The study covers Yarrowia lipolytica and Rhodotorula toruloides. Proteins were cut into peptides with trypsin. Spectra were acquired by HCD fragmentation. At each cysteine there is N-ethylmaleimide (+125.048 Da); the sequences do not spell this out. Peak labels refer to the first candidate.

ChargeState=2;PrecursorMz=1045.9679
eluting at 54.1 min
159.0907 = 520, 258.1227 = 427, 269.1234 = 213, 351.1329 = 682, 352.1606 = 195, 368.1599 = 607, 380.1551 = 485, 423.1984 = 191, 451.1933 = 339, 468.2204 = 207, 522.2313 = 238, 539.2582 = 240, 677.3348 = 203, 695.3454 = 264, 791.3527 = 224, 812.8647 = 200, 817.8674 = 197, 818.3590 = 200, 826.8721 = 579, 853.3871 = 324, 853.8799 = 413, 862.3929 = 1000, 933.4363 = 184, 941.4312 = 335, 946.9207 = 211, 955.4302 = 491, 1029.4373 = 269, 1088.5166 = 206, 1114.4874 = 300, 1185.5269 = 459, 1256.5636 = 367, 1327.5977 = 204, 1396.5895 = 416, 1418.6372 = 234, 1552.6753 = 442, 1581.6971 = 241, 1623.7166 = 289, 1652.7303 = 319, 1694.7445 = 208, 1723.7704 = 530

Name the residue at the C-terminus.
Tyrosine [Y].

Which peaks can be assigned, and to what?
* 368.16 = y2+
* 1396.59 = y12+
* 1552.68 = y14+
* 1623.72 = y15+
* 1694.74 = y16+
* 269.12 = b3+
* 468.22 = b6+
* 539.26 = b7+
* 695.35 = b9+
* 1088.52 = b13+
* 1418.64 = b16+
* 1581.70 = b17+
* 791.35 = b17++
* 1652.73 = b18+
* 826.87 = b18++
* 1723.77 = b19+
* 862.39 = b19++
* 955.43 = b20++
* 380.16 = b5-NH3+
* 451.19 = b6-NH3+
* 522.23 = b7-NH3+
* 677.33 = b9-H2O+
* 817.87 = b18-H2O++
* 818.36 = b18-NH3++
* 853.39 = b19-H2O++
* 853.88 = b19-NH3++
* 946.92 = b20-NH3++
* 258.12 = int(AW)
* 159.09 = Imm-W

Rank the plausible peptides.
GPNGAAAGVGAQHSQDYAAWY - 99%

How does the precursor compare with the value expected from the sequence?
Calculated m/z 1045.9694 implies an error of -1.4 ppm.